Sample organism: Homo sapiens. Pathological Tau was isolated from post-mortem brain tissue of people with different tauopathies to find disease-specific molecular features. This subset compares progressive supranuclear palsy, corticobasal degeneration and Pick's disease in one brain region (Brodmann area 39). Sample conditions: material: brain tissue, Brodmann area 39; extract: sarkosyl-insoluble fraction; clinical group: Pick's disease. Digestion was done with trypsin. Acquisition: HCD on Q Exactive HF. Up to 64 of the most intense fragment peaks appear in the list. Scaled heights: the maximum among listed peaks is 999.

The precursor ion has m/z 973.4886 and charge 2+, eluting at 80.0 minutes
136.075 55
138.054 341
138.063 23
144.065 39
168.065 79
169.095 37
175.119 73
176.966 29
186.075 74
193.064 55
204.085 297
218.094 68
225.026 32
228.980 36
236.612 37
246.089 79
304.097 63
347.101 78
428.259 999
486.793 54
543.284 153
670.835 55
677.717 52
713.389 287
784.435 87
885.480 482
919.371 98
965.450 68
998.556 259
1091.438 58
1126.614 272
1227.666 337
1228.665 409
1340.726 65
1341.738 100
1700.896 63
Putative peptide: AC[Propionamide]GDSTLTQITAGLDPVGR
Conf.: 99%
Not ruled out: none close
Elemental formula: C80H136N24O30S; Mass error: +2.6 ppm; Share of listed intensity explained: 71%; Cleavages seen: 11 of 18; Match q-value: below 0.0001; Protein's organism: Homo sapiens; Neutral mass: 1944.963 Da
Fragment annotation: 175.119 = y1, 428.259 = y4, 543.284 = y5, 713.389 = y7, 784.435 = y8, 885.480 = y9, 998.556 = y10, 1126.614 = y11, 1227.666 = y12, 1340.726 = y13, 1700.896 = y17, 246.089 = b2, 218.094 = a2, 347.101 = internal C[Propionamide]GD, 1228.665 = y12 M+1, 1341.738 = y13 M+1